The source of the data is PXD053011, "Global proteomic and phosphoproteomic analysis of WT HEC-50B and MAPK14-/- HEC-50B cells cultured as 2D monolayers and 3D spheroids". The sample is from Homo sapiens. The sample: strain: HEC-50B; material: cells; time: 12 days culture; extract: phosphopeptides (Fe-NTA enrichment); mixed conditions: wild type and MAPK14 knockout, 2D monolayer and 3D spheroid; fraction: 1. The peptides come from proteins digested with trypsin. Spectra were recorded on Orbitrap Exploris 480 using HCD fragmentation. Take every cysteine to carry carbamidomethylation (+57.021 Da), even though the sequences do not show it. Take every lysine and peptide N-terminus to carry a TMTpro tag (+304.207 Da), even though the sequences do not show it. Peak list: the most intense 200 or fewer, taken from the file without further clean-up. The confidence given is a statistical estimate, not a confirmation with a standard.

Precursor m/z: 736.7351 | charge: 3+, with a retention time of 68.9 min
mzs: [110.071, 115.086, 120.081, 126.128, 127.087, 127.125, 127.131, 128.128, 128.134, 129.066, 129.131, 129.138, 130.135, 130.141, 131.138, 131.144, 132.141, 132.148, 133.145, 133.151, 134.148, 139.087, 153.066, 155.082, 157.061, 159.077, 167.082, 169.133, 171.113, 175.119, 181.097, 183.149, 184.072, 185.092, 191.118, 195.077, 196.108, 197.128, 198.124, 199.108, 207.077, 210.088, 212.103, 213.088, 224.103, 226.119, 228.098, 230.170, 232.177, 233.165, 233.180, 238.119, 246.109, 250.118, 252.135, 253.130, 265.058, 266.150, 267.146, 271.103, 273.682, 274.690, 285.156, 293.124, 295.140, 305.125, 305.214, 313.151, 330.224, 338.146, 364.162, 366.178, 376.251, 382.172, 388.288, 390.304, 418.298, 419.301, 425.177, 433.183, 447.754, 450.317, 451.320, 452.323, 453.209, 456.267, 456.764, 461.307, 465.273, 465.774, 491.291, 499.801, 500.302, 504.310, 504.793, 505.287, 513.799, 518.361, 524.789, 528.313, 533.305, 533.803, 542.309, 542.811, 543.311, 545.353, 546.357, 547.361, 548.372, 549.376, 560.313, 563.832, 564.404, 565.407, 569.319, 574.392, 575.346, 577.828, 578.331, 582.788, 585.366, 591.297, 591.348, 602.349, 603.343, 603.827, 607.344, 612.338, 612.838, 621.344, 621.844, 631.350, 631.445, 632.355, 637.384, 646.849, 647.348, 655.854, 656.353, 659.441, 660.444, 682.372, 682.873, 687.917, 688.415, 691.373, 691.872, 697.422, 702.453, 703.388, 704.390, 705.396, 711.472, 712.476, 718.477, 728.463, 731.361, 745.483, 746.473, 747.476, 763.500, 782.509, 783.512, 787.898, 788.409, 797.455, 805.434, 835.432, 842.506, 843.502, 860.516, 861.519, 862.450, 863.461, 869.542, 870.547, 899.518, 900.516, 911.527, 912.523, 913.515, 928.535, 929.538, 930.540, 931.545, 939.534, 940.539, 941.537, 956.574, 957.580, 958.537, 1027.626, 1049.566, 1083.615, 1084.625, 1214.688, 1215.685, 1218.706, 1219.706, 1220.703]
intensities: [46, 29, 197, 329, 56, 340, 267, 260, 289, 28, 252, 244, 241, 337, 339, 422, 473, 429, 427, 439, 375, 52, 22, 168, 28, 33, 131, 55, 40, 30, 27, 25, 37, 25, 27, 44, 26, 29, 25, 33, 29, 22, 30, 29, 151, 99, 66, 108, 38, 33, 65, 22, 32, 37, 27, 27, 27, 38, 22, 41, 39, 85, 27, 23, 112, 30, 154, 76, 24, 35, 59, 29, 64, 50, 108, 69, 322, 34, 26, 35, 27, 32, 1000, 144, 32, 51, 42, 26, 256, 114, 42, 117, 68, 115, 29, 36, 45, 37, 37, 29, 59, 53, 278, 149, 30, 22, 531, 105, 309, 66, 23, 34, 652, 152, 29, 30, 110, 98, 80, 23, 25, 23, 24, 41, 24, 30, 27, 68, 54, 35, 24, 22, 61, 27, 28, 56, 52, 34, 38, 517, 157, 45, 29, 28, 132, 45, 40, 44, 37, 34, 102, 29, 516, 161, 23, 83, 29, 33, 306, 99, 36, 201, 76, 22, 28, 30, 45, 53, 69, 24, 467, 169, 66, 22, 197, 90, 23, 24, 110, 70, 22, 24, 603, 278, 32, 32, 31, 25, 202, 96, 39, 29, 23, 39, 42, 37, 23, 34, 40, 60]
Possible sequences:
  LQLSNS[Phospho]PGASSAFLK - 0.99
Calculated mass: 2207.1848 Da; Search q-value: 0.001; From protein: A-kinase anchor protein 13 (AKAP13, Q12802); Residues: 978-992; Organism: Homo sapiens; Measured neutral mass: 2207.183 Da; Cleavage: one end was not made by the enzyme; Order not shown by the fragments: G8-A9
Ions assigned: imm. F = 120.08, tag reporter = 126.13, internal PG-28 = 127.09, tag reporter = 127.13, tag reporter = 127.13, tag reporter = 128.13, tag reporter = 128.13, internal GA = 129.07, tag reporter = 129.13, tag reporter = 129.14, tag reporter = 130.14, tag reporter = 130.14, tag reporter = 131.14, tag reporter = 131.14, tag reporter = 132.14, tag reporter = 132.15, tag reporter = 133.15, tag reporter = 133.15, tag reporter = 134.15, internal PG = 155.08, internal AS = 159.08, internal PGA = 226.12, internal ASS-18 = 228.10, internal ASS = 246.11, internal S[Phospho]P = 265.06, whole tag = 305.21, internal PGAS = 313.15, a1 = 390.30, b1 = 418.30, b1 M+1 = 419.30, y1 = 451.32, y1 M+1 = 452.32, a2 = 518.36, b2 = 546.36, b2 M+1 = 547.36, y2 = 564.40, y2 M+1 = 565.41, y9^2 = 591.35, a3 = 631.45, b3 = 659.44, b3 M+1 = 660.44, y3 = 711.47, y3 M+1 = 712.48, a4 = 718.48, b4-18 = 728.46, b4 = 746.47, b4 M+1 = 747.48, y4 = 782.51, y4 M+1 = 783.51, b5-18 = 842.51, b5-18 M+1 = 843.50, b5 = 860.52, b5 M+1 = 861.52, y5 = 869.54, y5 M+1 = 870.55, b6-98 = 929.54, b6-98 M+1 = 930.54, b6-98 M+2 = 931.55, y6 = 956.57, y6 M+1 = 957.58, b8-98 = 1083.62, y8 = 1084.63